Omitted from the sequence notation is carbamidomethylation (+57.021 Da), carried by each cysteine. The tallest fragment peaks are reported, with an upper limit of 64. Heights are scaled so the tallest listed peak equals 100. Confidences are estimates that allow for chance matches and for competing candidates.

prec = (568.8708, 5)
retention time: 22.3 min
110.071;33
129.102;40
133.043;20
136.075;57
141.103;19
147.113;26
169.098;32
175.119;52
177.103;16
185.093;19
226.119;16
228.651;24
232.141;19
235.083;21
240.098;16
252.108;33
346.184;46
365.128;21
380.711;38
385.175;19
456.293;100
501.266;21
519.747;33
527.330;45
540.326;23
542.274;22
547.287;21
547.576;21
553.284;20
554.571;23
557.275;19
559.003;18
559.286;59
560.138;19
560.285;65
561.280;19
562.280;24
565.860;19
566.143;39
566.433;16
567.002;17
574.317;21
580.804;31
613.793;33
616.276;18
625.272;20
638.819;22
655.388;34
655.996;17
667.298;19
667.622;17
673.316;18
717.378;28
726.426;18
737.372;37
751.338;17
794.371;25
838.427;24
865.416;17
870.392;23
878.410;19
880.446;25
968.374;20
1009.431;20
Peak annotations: 175.12 = y1+ +R; 456.29 = y4+ +PAL; 228.65 = y4++; 527.33 = y5+ +A; 655.39 = y6+ +Q; 726.43 = y7+ +A; 625.27 = b22+++; 1009.43 = b24++ +SG; 547.29 = y12-H2O++; 751.34 = b10-H2O+; 226.12 = GAP internal; 110.07 = imm(H)
Leading candidate: GGGPSPTSGAPSPSHHSSSGGSSGPAQAPALR
Confidence: 0.60
Other possibilities: anything else, probability 0.40

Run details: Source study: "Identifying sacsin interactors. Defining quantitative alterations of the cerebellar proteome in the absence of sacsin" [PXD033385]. Species in the dataset: Homo sapiens and Mus musculus. The sample: strain: C57BL/6; material: cerebellum; genotype: wild type; extract: whole tissue lysate (8 M urea); method: Orbitrap Exploris 480. The protein sample was treated with trypsin for digestion. Fragmentation method: HCD.